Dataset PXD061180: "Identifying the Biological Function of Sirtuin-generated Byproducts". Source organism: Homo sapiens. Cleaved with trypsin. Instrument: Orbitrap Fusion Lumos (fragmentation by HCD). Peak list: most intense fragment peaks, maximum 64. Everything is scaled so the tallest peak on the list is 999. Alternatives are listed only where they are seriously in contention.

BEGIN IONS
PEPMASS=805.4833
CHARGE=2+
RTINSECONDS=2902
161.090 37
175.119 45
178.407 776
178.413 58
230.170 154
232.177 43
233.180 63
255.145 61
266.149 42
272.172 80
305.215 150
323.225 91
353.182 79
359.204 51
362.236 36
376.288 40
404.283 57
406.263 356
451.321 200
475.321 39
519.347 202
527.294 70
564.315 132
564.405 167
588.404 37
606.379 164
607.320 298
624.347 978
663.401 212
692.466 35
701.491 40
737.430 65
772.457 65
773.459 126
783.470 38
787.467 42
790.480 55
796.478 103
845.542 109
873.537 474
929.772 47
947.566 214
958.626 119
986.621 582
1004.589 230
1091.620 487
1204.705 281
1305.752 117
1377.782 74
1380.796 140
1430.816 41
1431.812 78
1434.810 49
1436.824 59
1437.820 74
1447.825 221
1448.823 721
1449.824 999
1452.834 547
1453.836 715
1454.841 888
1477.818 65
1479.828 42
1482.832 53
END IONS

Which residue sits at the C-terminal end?
Arginine (R).

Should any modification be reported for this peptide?
Yes - a TMTpro tag on the N-terminus.

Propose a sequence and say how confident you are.
(tmtpro)-TISGPLIPPASPR, probability 99%

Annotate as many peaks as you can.
624.347: y6, 986.621: b7, 1091.620: y11, 873.537: b6, 406.263: b1, 607.320: y6-NH3, 1204.705: y12, 1004.589: y10, 947.566: y9, 663.401: b4, 519.347: b2, 606.379: b3, 305.215: intact tag, 958.626: a7, 845.542: a6, 796.478: precursor-H2O 2+, 272.172: y2, 353.182: int PPAS, 527.294: y5, 737.430: y7, 255.145: y2-NH3, 359.204: y3, 175.119: y1, 266.149: int PPA

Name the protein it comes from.
WAS/WASL-interacting protein family member 3 (WIPF3, A6NGB9), residues 139 to 151.

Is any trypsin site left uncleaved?
None.